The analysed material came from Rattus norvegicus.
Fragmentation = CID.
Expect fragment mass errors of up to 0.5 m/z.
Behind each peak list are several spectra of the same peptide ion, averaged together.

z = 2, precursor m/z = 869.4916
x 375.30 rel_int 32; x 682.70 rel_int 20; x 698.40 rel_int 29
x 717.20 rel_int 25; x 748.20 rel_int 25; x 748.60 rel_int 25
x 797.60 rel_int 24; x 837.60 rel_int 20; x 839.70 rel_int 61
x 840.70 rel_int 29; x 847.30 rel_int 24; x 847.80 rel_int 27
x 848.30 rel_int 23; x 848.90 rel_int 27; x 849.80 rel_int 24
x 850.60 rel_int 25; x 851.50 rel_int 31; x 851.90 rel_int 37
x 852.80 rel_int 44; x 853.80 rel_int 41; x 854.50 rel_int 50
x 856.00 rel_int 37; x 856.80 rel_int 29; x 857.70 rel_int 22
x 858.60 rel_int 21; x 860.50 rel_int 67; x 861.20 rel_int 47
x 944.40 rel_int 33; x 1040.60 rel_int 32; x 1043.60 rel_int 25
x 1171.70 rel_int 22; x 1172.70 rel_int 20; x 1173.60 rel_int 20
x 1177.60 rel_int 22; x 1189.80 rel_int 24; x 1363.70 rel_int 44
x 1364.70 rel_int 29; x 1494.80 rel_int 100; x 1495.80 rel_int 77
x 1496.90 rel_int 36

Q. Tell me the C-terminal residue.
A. R, arginine.

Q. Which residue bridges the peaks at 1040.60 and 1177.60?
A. Taking the difference yields 137.00, in agreement with histidine (H), residue mass 137.06.

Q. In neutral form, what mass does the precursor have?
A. The calculation (m/z − 1.00728) × 2 returns 1736.969 Da.

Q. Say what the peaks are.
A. {"375.30": "y3", "698.40": "y6", "797.60": "y7", "944.40": "y8", "1043.60": "y9", "1171.70": "y10", "1494.80": "y13", "748.20": "y13²⁺", "1040.60": "b9", "1177.60": "b10", "1363.70": "b12", "682.70": "b12²⁺", "860.50": "p-H2O²⁺", "1172.70": "y10+i", "1364.70": "b12+i", "1495.80": "y13+i"}

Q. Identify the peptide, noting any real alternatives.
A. SRPILQVFVHGESLR [confident]